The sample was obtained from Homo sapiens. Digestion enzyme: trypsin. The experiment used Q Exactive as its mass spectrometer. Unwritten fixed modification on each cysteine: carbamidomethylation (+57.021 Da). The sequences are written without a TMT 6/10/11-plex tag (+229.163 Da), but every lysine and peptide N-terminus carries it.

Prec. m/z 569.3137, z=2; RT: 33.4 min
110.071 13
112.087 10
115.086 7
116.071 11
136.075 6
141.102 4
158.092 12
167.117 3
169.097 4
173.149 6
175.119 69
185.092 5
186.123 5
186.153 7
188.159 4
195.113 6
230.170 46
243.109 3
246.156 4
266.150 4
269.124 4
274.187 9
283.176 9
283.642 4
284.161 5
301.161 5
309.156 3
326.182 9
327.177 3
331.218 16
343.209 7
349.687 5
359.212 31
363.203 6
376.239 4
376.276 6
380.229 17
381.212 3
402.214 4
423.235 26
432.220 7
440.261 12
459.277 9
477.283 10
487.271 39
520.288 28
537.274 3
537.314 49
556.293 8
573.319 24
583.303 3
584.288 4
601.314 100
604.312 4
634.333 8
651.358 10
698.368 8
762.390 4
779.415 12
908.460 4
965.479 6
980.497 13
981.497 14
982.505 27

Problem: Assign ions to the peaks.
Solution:
mz,ion
112.087,R-NH3 immonium
141.102,internal PA-CO
158.092,y1-NH3
167.117,internal PP-CO
169.097,internal PA
175.119,y1
195.113,internal PP
230.170,cleaved tag
243.109,internal QN
246.156,y2
266.150,internal PPA
309.156,internal NPP
326.182,y6(2+)
331.218,a1
343.209,y3
359.212,b1
363.203,internal PPPA
423.235,y4-NH3
440.261,y4
459.277,a2
487.271,b2
520.288,y5-NH3
537.314,y5
573.319,a3
583.303,b3-H2O
584.288,b3-NH3
601.314,b3
634.333,y6-NH3
651.358,y6
698.368,b4
762.390,y7-NH3
779.415,y7

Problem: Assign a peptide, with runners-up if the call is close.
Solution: EQNPPPAR
Conf.: 99%
Also possible: none close